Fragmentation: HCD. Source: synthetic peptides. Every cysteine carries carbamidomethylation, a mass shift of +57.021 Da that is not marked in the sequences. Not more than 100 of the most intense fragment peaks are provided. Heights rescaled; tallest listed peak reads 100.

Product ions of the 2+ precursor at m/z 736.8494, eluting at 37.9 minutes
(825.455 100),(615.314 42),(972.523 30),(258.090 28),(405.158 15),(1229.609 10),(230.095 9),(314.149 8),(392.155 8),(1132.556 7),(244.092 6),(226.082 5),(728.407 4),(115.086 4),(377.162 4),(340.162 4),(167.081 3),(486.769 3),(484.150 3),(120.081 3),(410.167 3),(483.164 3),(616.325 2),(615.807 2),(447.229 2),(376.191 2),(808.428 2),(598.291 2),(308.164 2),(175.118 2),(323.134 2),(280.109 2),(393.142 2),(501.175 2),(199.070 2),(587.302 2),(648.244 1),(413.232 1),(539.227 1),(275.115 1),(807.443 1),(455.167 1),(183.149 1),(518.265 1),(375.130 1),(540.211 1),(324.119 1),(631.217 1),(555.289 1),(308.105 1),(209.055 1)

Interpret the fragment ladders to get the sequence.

Precursor record: m/z 736.8494 | charge 2+ | neutral mass 1471.684 Da.

y ladder as read from the C-terminus, with water plus a proton (19.018) as the base:
y1 175.118: +156.100 = R
y 376.191: +201.073 = a gap that could be N + S
y 447.229: +71.038 = A
y 518.265: +71.036 = A
y 615.314: +97.049 = P
y 728.407: +113.093 = L/I
y 825.455: +97.048 = P
y 972.523: +147.068 = F
y 1132.556: +160.033 = C(+57.02)
y 1229.609: +97.053 = P
Gap between the last y ion and the whole peptide (MH+): 243.08 = a gap that could be D + Q, or E + N, or G + W

b series, reading in from the N-terminus, initial value a proton (1.007):
b2 244.092: +243.085 = a gap that could be D + Q, or E + N, or G + W
b4 501.175: +257.083 = a gap that could be C(+57.02) + P, or E + Q
b5 648.244: +147.069 = F

The steps fix <243.085>PCFPLPAA<201.073>R, where a mass stands for residues that they leave open. Leu and Ile weigh the same, so both are written L.

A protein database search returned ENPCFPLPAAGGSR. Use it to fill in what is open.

EN weighs 243.086, for the gap of 243.085.
GGS weighs 201.075, for the gap of 201.073.
Calculated mass 1471.688 Da; observed 1471.684 Da.

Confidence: confident
Identified fragments:
120.081  Imm-F
175.118  y1+
226.082  b2-H2O+
230.095  internal PC-CO
244.092  b2+
258.090  internal PC
280.109  internal CF-CO
308.105  internal CF
308.164  y7++
323.134  b3-H2O+
324.119  b3-NH3+
376.191  y4+
405.158  internal PCF
413.232  y9++
447.229  y5+
483.164  b4-H2O+
484.150  b4-NH3+
486.769  y10++
501.175  b4+
518.265  y6+
598.291  y7-NH3+
615.314  y7+
631.217  b5-NH3+
648.244  b5+
728.407  y8+
807.443  y9-H2O+
808.428  y9-NH3+
825.455  y9+
972.523  y10+
1132.556  y11+
1229.609  y12+